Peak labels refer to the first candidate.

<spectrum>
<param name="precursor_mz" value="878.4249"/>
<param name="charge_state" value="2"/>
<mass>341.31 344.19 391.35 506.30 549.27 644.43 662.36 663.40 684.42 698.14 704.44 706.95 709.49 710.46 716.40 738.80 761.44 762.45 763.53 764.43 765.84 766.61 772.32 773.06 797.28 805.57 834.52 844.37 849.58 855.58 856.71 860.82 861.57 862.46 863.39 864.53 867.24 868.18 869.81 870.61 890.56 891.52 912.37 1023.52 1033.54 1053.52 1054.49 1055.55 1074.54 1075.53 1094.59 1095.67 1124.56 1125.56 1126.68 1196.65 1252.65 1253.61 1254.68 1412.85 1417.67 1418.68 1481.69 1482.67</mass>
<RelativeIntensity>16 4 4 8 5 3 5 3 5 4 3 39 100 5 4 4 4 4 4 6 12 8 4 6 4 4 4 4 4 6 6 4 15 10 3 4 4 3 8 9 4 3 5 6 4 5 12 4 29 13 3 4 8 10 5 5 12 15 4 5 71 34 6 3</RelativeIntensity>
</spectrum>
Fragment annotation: y5 (549.27), y6 (662.36), y7 (761.44), y8 (890.56), y9 (1053.52), y10 (1124.56), y12 (1252.65), b3 (391.35), b10 (1094.59), y6-H2O (644.43)
Putative IDs: {"FQDLGAAYEVLSDAEK": "90%"}
PTMs: none
Molecular formula: C78H118N18O28
Calculated monoisotopic mass: 1754.8363 Da
Intensity explained: 8%
Precursor neutral mass: 1754.835 Da

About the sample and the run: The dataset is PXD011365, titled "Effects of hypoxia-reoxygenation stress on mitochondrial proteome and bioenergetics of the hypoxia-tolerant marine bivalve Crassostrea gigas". Species: Magallana gigas. Sample conditions: material: gill mitochondria; extract: phosphoprotein-enriched mitochondrial proteins. The enzyme used for digestion was trypsin. Fragment m/z values are accurate only to about 0.5.